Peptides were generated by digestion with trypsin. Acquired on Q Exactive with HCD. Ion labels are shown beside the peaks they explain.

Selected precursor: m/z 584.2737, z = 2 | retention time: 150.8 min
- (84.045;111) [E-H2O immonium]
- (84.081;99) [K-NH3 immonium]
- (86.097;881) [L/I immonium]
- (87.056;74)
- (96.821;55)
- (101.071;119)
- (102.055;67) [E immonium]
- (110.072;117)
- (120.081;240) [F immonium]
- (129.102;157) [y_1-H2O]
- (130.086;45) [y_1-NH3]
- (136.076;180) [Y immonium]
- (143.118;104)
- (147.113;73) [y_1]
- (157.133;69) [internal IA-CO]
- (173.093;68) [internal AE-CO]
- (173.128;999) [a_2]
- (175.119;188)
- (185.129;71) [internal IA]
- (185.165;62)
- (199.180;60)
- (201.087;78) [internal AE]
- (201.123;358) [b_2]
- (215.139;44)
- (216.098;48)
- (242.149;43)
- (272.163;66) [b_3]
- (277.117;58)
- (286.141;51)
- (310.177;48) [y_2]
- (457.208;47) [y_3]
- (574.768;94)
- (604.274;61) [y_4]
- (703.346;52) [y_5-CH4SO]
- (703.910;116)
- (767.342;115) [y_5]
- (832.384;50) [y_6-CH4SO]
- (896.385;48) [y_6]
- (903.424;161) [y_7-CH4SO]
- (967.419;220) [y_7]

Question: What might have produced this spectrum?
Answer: SIAEYFM[+15.9949]YK
P(correct): 0.99